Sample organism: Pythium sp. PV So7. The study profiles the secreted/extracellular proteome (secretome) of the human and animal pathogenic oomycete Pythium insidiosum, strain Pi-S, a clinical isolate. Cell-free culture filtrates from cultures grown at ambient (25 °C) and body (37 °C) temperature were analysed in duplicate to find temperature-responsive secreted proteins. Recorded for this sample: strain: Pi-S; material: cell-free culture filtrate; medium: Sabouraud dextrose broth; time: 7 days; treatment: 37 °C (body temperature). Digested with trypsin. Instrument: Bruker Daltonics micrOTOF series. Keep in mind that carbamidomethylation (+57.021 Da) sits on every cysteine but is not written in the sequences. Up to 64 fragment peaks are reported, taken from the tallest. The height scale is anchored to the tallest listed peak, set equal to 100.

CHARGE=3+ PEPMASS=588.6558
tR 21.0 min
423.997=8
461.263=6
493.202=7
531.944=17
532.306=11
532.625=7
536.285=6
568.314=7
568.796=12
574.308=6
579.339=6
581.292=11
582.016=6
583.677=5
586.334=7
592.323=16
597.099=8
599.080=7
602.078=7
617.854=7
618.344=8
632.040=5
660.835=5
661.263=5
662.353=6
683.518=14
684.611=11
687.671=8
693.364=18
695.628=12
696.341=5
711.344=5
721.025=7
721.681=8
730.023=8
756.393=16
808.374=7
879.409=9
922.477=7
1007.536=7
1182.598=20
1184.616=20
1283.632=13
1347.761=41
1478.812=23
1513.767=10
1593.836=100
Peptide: GIDMIVKKADFELER [firm]
Elemental formula: C78H130N20O24S
Explained intensity: 39%
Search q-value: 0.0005
From protein: Secreted protein (P43SY_003259, A0AAD5LY09)
Order taken from the database: G1-I2, F11-R15
Assignments: 568.314 [y9++] | 617.854 [y10++] | 693.364 [y5] | 808.374 [y6] | 879.409 [y7] | 1007.536 [y8] | 1347.761 [y11] | 1478.812 [y12] | 1593.836 [y13]